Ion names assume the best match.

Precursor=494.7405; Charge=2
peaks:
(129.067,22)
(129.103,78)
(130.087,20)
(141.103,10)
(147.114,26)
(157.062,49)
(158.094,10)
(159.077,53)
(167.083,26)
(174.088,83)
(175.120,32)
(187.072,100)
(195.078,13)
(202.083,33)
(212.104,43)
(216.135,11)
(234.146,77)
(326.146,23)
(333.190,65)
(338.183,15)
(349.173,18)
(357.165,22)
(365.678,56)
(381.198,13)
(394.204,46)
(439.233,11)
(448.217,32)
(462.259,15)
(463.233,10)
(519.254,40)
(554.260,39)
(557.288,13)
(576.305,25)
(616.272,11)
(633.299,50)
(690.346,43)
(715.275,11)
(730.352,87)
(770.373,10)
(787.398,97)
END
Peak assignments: [(147.11, "y1 +K"), (234.15, "y2 +S"), (349.17, "y3 +D"), (462.26, "y4 +L"), (576.31, "y5 +N"), (690.35, "y6 +N"), (787.40, "y7 +P"), (394.20, "y7(2+)"), (202.08, "b2 +NS"), (129.10, "y1-18"), (130.09, "y1-17"), (216.14, "y2-18"), (770.37, "y7-17"), (174.09, "a2"), (326.15, "PNN internal"), (439.23, "PNNL internal"), (554.26, "PNNLD internal")]
Top hit: NSPNNLDSK (0.99)
Modifications: none | Chemical formula: C39H65N13O17 | Precursor mass error: +4.4 ppm | Explained intensity: 45% | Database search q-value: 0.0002 | Neutral mass: 987.466 Da | Order not shown by the fragments: N1-S2

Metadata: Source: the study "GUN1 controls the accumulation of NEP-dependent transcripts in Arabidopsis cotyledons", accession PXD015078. Origin (species): Arabidopsis thaliana. Recorded for this sample: strain: Col-0; genotype: wild type; material: seedlings (cotyledons); treatment: lincomycin; time: 6 days after sowing; extract: soluble protein fraction. The digesting enzyme was trypsin. What were the spectra measured on? Q Exactive.